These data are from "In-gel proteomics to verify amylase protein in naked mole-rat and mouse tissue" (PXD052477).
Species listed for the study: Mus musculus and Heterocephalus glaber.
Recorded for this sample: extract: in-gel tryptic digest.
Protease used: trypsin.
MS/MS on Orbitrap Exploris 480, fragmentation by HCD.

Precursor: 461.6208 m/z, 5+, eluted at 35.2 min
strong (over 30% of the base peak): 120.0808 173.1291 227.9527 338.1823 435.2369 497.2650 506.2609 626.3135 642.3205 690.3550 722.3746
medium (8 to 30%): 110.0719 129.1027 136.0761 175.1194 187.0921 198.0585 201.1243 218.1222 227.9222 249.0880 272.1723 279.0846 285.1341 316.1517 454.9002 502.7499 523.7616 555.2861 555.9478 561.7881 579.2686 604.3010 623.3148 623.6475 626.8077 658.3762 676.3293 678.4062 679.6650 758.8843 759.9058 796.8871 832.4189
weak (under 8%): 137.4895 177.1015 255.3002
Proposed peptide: M[+15.9949]MTGGFFHKEEFRPSAPYR
Estimated confidence: low
Other candidates: MM[+15.9949]TGGFFHKEEFRPSAPYR [very low]
The fragments leave the site open.
Taxon: Mus musculus
Peak labels, taking the likeliest candidate: 110.0719 -> imm(H); 120.0808 -> imm(F); 136.0761 -> imm(Y); 175.1194 -> y1; 218.1222 -> y3++; 279.0846 -> b2; 285.1341 -> internal-FH; 338.1823 -> y2; 435.2369 -> y3; 497.2650 -> y8++; 506.2609 -> y12+++; 555.2861 -> y13+++; 561.7881 -> y9++; 604.3010 -> y14+++; 623.3148 -> y15+++; 623.6475 -> y15+++ 13C; 626.3135 -> y10++; 642.3205 -> y16+++; 690.3550 -> y6; 758.8843 -> y12++; 832.4189 -> y13++